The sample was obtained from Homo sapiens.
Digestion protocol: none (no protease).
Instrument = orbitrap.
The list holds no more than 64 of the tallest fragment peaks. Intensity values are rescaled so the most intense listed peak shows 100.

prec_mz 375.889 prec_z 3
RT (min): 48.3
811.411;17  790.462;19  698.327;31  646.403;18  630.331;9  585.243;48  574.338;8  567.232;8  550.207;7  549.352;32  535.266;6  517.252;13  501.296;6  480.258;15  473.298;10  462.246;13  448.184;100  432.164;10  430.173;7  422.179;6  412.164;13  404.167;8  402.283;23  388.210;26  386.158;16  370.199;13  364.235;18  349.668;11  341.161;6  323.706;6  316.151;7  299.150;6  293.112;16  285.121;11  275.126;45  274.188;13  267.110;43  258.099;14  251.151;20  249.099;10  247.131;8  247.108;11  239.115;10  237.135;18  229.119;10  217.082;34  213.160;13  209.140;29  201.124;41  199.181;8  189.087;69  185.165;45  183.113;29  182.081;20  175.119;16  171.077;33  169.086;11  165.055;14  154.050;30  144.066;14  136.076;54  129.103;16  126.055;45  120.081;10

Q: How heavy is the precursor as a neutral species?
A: Take the m/z, subtract 1.00728, multiply what remains by 3, and you get 1124.645 Da.

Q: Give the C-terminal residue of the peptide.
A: R = arginine.

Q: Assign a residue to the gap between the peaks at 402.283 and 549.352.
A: Delta = 147.069; match: phenylalanine (F) (residue mass 147.068).

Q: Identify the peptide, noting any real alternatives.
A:
1. HVVGSPFKVR (secure, 99%)

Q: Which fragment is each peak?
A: {"F immonium": 120.081, "y1": 175.119, "a2": 209.140, "b2": 237.135, "y2": 274.188, "y5²⁺": 323.706, "y3": 402.283, "b5-H2O": 462.246, "b5": 480.258, "y4": 549.352, "y5": 646.403, "y7": 790.462}
Looks chimeric with: SEVILHHEY, charge 3, m/z 376.19; its peaks: y1 182.081, b2 217.082, b3 316.151, y3 448.184, y4 585.243, y5 698.327, y6 811.411